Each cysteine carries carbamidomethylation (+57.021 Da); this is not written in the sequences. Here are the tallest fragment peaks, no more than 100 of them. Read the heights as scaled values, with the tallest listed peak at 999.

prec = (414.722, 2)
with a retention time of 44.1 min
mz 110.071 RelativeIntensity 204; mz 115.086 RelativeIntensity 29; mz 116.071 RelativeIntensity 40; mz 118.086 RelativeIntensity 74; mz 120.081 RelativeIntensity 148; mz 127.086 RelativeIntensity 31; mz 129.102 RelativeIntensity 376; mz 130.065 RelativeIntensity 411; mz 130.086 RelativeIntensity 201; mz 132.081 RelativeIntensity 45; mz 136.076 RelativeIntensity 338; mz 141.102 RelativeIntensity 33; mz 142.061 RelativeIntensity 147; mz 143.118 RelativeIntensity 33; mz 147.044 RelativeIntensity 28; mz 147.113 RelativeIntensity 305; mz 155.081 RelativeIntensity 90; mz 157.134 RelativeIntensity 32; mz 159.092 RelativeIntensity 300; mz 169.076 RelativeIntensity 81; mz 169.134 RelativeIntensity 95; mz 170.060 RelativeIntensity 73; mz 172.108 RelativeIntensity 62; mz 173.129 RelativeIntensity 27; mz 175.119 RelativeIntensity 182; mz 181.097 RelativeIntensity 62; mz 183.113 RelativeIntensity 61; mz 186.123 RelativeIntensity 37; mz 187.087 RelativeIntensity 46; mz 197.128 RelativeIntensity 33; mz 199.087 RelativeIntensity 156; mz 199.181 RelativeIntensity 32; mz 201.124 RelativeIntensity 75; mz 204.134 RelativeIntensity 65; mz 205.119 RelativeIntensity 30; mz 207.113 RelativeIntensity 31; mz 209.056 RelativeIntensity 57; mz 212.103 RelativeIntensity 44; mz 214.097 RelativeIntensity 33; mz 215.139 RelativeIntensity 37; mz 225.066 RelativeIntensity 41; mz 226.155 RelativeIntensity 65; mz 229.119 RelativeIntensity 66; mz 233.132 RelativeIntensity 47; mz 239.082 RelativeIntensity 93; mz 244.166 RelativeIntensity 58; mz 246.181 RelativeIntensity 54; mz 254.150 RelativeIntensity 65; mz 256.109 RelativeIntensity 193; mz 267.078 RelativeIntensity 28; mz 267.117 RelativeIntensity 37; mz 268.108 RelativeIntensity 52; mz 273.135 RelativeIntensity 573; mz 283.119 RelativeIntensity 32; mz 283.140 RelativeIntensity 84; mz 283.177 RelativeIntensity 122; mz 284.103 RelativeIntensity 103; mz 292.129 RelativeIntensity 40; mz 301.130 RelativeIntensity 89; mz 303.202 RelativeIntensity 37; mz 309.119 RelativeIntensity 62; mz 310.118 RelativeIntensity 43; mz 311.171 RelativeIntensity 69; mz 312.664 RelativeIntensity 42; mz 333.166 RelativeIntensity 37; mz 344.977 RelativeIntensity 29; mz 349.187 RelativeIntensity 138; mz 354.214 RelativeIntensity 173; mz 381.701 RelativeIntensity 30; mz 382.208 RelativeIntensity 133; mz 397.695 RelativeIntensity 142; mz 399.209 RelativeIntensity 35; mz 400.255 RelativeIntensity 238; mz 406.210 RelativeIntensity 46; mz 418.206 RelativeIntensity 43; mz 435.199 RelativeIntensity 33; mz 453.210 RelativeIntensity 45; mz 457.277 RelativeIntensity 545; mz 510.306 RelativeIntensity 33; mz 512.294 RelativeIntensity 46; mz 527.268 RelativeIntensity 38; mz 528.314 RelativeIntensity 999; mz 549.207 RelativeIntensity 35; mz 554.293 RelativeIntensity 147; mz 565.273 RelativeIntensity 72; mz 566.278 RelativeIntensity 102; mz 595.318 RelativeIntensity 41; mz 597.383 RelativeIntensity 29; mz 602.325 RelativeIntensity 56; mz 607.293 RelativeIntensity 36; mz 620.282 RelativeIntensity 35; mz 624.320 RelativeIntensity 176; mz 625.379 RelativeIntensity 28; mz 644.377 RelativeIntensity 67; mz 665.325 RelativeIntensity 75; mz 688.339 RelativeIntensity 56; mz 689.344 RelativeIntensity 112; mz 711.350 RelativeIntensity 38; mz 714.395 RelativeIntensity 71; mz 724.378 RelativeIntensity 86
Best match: NWAGPGVK (99%)
Modified residues: none | Molecular formula: C38H57N11O10 | Monoisotopic mass: 827.4290 Da | Backbone bonds with an ion: 7 of 7 | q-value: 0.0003 | From protein: Deoxyribose-phosphate aldolase (deoC, A0A857DHH7) | Measured neutral mass: 827.429 Da | Stretches of unproven order: none
Peak labels:
147.113 y1
246.181 y2
303.202 y3
400.255 y4
457.277 y5
528.314 y6
714.395 y7
301.130 b2
129.102 y1-H2O
130.086 y1-NH3
349.187 y7-NH3 2+
283.119 b2-H2O
284.103 b2-NH3
273.135 a2
406.210 prec-NH3 2+
212.103 internal-GPG
254.150 internal-PGV
283.140 internal-AGPG
311.171 internal-GPGV
159.092 imm. W

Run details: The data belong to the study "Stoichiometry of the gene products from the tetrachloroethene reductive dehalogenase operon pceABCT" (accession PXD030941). The sample originates from Dehalobacter restrictus. Protease used: trypsin. Instrument = Orbitrap Exploris 480; fragmentation = HCD.